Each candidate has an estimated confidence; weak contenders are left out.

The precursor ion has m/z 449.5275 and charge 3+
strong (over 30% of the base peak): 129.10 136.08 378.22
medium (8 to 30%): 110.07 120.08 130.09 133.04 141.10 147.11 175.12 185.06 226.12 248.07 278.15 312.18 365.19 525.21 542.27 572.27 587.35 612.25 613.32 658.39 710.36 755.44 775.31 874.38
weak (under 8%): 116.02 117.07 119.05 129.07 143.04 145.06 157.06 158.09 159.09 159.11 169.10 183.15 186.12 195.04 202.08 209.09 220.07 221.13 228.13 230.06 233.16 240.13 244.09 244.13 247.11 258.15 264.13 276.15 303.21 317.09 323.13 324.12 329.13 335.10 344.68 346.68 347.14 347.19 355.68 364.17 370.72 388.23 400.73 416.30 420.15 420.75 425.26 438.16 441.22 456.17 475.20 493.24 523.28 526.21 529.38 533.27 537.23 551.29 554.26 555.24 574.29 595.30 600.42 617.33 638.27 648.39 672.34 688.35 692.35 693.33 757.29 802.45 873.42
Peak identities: 147.11 = y1+ +K; 278.15 = y2+ +M; 365.19 = y3+ +S; 525.21 = y4+ +C[+57.0215]; 612.25 = y5+ +S; 775.31 = y6+ +Y; 874.38 = y7+ +V; 572.27 = b5+; 129.10 = y1-H2O+; 130.09 = y1-NH3+; 757.29 = y6-H2O+; 456.17 = b4-NH3+; 554.26 = b5-H2O+; 555.24 = b5-NH3+; 526.21 = b9-H2O++; 202.08 = a2+; 317.09 = SC[+57.0215]S-H2O internal; 335.10 = SC[+57.0215]S internal; 133.04 = C(cam) immonium; 136.08 = Y immonium
Candidate: DNDKVYSC[+57.0215]SMK
Confidence: secure
Chemical formula: C54H87N15O21S2
Monoisotopic mass: 1345.5642 Da
Precursor mass error: -2.6 ppm
Matched intensity: 41%
Source protein: Leucine-rich PPR motif-containing protein, mitochondrial (Lrpprc, Q6PB66)
Protein positions: 1314-1324
Protein's organism: Mus musculus
Precursor neutral mass: 1345.561 Da
Order not fixed by the main ion series: D1-K4

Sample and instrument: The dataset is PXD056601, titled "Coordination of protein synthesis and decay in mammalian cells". The sample was taken from Mus musculus. Protease for the digest: trypsin. The instrument was Orbitrap Exploris 480, and the fragmentation method was HCD.